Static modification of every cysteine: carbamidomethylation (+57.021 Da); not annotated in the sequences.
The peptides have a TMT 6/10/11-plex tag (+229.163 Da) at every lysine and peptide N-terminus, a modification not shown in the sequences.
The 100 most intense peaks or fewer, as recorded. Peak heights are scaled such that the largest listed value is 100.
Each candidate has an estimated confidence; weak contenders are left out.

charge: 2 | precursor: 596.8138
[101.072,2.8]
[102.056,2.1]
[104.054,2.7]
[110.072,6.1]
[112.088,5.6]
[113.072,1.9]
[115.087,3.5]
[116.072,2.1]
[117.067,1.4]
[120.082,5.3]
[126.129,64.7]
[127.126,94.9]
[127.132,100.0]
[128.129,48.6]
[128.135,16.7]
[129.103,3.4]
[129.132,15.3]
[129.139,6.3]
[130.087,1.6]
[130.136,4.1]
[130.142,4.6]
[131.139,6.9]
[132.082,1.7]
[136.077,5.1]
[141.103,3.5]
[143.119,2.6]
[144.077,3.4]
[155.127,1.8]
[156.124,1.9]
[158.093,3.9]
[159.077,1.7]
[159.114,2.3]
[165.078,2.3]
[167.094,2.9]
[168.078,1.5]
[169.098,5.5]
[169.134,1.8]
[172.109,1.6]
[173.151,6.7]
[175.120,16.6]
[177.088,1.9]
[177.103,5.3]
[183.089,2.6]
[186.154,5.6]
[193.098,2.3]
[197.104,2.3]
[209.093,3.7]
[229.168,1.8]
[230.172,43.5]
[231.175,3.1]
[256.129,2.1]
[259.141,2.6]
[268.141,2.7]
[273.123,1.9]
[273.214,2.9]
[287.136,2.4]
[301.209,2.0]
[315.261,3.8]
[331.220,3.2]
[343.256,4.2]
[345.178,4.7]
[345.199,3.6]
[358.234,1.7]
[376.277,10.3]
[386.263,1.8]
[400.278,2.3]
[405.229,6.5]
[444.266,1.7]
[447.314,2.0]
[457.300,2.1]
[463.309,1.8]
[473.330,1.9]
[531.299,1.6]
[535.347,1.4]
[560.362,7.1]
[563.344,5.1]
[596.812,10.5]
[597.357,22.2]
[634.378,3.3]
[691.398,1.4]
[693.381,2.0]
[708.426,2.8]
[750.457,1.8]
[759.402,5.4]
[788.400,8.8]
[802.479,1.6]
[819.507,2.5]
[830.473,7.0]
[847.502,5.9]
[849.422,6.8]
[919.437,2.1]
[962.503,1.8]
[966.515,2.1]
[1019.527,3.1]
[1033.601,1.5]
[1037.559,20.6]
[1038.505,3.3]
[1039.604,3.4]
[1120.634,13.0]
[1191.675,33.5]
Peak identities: 127.13 -> reporter | 127.13 -> reporter | 126.13 -> reporter | 128.13 -> reporter | 230.17 -> whole tag | 128.14 -> reporter | 175.12 -> y1 | 129.13 -> reporter | 596.81 -> precursor++ | 788.40 -> b6 | 131.14 -> reporter | 405.23 -> y3 | 129.14 -> reporter | 112.09 -> immonium R-NH3 | 130.14 -> reporter | 130.14 -> reporter | 158.09 -> y1-NH3 | 231.18 -> whole tag 13C | 273.21 -> a1 | 104.05 -> immonium M | 102.06 -> immonium E | 457.30 -> b3 | 919.44 -> b7 | 301.21 -> b1 | 358.23 -> b2
Candidate sequences:
1) AGVSEDMVR - likely, 80%
Precursor neutral mass: 1191.613 Da

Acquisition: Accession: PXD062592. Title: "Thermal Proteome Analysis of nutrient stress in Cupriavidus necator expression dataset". The sample under study is from Cupriavidus necator H16. Recorded for this sample: strain: H16; material: cells. Proteins were proteolysed with trypsin. The peptides were measured on Q Exactive. Where isotope peaks gave a fragment's charge, it was converted to its singly charged m/z.